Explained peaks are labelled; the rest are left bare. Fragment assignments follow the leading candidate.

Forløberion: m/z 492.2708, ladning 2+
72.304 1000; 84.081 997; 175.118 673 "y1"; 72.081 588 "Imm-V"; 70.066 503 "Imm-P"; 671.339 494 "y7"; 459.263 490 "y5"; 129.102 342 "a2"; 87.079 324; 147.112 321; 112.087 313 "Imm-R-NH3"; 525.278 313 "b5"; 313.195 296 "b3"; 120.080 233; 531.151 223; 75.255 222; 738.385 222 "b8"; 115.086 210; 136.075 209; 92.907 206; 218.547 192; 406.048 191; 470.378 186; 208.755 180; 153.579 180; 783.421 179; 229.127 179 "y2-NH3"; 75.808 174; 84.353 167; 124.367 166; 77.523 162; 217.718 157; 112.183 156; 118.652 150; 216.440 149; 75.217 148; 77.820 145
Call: VGRPDAAAAR (probable)
Modifications: none
Monoisotopic mass: 982.5308 Da
Cleavages seen: 4 of 9
Protein: Proteasome-associated ATPase (arc, A0A0K2GG68)
Position in protein: 420-429
Precursor neutral mass: 982.527 Da

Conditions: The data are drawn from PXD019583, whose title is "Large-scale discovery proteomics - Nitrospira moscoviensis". Organism: Nitrospira moscoviensis. Conditions of this sample: run type: fraction series; strain: M-1; genome: NZ_CP011801.1; material: cells; medium: NOB mineral salts medium with nitrite; setting: membrane bioreactor, steady state; extract: soluble protein fraction, high pH reversed-phase fractionated; fraction: high pH fraction 2. Enzymatic digestion was performed using trypsin. Data were collected on Q Exactive.